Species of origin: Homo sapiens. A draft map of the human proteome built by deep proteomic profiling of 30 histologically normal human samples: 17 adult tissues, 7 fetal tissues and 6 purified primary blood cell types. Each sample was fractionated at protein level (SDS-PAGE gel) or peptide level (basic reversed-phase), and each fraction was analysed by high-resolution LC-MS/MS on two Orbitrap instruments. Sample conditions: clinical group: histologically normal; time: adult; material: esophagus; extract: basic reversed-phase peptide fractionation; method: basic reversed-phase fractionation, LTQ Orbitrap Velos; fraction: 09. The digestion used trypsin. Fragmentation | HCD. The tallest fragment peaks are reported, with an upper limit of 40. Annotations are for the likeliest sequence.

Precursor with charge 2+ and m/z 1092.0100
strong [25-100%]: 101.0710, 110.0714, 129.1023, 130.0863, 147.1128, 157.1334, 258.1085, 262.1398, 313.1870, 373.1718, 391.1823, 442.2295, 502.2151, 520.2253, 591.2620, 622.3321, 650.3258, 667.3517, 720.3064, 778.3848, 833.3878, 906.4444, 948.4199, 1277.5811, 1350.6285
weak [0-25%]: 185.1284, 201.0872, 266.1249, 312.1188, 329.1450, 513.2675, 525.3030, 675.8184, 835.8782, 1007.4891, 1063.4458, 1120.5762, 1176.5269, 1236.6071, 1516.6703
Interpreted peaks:
  147.1128 y1 +K
  262.1398 y2 +D
  391.1823 y3 +E
  520.2253 y4 +E
  591.2620 y5 +A
  720.3064 y6 +Q[Deamidated]
  833.3878 y7 +L
  948.4199 y8 +D
  1063.4458 y9 +D
  1176.5269 y10 +L
  1277.5811 y11 +T
  835.8782 y14^2+ +HQQ
  185.1284 b2 +AL
  313.1870 b3 +Q
  442.2295 b4 +E
  513.2675 b5 +A
  650.3258 b6 +H
  778.3848 b7 +Q
  906.4444 b8 +Q
  1007.4891 b9 +T
  1120.5762 b10 +L
  1350.6285 b12 +DD
  675.8184 b12^2+
  129.1023 y1-H2O
  130.0863 y1-NH3
  373.1718 y3-H2O
  502.2151 y4-H2O
  1516.6703 y13-NH3
  157.1334 a2
  622.3321 a6
  201.0872 internal EA
  258.1085 internal QE
  266.1249 internal HQ
  329.1450 internal QEA
  101.0710 Q immonium
  110.0714 H immonium
Possible identities: {"ALQEAHQQTLDDLQ[Deamidated]AEEDK": "very high, 99%"}
Intensity explained: 94%
Bond coverage: 17 of 18
Neutral mass: 2182.005 Da
Order not shown by the fragments: A1-L2